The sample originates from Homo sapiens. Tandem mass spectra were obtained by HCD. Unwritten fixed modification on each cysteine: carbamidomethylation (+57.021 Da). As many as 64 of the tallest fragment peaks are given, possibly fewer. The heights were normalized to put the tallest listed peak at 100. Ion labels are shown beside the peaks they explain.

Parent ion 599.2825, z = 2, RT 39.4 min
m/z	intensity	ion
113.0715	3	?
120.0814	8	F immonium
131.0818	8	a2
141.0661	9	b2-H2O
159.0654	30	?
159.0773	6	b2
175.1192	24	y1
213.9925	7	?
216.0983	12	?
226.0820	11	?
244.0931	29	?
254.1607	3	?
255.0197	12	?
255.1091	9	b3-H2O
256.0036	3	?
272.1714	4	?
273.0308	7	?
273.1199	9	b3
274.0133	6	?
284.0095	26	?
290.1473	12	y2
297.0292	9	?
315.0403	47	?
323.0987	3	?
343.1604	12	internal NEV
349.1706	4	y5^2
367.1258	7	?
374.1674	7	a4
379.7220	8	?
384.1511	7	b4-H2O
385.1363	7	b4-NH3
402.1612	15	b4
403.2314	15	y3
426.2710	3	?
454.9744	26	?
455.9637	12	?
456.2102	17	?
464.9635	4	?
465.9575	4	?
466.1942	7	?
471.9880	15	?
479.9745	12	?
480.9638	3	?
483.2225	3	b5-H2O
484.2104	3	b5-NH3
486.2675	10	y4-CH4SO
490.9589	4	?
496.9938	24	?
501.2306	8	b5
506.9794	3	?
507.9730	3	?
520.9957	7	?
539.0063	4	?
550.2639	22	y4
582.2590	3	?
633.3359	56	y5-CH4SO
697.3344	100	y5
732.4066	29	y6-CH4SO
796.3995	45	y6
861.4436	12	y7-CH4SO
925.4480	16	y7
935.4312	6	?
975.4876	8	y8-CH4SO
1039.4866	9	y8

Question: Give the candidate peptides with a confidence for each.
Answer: GTNEVFM(ox)IDR, almost certain